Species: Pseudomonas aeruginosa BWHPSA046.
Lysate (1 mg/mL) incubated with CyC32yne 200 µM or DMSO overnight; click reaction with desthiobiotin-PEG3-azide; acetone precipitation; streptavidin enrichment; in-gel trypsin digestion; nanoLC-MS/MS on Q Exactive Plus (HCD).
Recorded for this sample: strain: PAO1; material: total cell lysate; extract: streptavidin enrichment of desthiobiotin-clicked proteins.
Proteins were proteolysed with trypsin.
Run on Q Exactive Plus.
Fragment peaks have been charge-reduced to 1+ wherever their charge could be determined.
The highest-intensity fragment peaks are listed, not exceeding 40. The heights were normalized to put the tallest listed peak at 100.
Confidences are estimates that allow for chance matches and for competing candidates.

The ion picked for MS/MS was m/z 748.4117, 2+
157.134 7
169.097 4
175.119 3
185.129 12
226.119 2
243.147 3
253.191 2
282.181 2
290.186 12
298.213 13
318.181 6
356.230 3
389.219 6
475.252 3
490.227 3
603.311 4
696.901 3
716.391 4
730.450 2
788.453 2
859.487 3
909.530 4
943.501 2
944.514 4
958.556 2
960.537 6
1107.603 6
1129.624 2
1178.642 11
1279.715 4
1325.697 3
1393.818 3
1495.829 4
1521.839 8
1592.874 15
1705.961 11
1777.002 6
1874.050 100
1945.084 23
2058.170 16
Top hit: (cam)-IFAFTALTVVGDGK, good, 85%
Modified residues: carbamidomethylation on the N-terminus
Theoretical neutral mass: 1494.8082 Da
Matched intensity: 18%
Cleavages seen: 7 of 13
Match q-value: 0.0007
Source protein: Small ribosomal subunit protein uS5 (rpsE, Q9HWF2)
Residues: 31-44
Species: Pseudomonas aeruginosa
Measured neutral mass: 1494.809 Da
Peak assignments: 290.19 is a2; 1178.64 is y12; 960.54 is y10; 318.18 is b2; 389.22 is b3; 1107.60 is y11; 859.49 is y9; 475.25 is y5; 1325.70 is y13; 788.45 is y8; 943.50 is y10-17